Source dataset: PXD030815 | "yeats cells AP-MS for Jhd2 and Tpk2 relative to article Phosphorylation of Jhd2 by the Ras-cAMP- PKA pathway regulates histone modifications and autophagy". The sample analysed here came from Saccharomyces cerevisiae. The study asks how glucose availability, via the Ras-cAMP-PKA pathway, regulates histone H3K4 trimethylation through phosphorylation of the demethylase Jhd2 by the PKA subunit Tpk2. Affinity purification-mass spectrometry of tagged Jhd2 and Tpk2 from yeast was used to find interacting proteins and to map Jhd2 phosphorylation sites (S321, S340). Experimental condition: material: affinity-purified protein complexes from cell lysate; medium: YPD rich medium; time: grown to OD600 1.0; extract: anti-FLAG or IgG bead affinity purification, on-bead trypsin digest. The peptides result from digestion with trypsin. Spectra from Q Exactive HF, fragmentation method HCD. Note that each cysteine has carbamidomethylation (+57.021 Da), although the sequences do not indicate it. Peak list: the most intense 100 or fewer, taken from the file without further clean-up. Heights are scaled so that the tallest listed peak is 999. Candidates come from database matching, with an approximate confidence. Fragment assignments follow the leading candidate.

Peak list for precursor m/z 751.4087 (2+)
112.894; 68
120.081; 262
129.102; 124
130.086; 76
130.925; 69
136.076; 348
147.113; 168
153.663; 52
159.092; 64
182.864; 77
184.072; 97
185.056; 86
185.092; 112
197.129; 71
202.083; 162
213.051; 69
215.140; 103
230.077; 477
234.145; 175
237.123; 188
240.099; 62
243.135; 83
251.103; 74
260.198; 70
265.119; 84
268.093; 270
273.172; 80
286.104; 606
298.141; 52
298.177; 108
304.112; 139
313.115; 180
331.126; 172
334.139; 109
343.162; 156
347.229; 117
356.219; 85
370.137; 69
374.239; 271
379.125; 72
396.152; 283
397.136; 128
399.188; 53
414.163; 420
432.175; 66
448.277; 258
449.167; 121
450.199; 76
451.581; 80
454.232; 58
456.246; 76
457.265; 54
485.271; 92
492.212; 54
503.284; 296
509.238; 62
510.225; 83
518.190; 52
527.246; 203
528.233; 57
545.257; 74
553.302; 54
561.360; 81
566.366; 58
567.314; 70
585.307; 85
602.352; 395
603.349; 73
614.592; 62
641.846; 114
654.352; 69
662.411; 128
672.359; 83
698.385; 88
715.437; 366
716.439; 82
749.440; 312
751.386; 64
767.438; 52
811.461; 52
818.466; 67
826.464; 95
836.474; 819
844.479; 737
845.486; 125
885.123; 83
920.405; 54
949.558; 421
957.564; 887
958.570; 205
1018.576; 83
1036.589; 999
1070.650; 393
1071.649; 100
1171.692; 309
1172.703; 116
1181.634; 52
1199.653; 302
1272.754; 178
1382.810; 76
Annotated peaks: [(957.564, "y8"), (844.479, "y7"), (230.077, "b2"), (414.163, "b4-18"), (602.352, "y5"), (1070.650, "y9"), (715.437, "y6"), (1171.692, "y10"), (503.284, "y4"), (374.239, "y3"), (958.570, "y8 isotope"), (527.246, "b5-18"), (313.115, "b3-18"), (1272.754, "y11"), (331.126, "b3"), (147.113, "y1"), (202.083, "a2"), (343.162, "internal-VEN"), (845.486, "y7 isotope"), (129.102, "y1-18"), (1172.703, "y10 isotope"), (1071.649, "y9 isotope"), (826.464, "y7-18"), (485.271, "y4-18"), (356.219, "internal-LLE"), (716.439, "y6 isotope"), (130.086, "y1-17"), (456.246, "internal-IVEN"), (545.257, "b5"), (260.198, "y2"), (213.051, "b2-17"), (432.175, "b4"), (528.233, "b5-17"), (457.265, "internal-TLLE")]
Proposed sequence: NDTTLLEIVENLK - 99%
Modifications: none
Chemical formula: C65H112N16O24
Bond coverage: 11 of 12
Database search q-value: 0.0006
Organism: Saccharomyces cerevisiae
Neutral mass: 1500.803 Da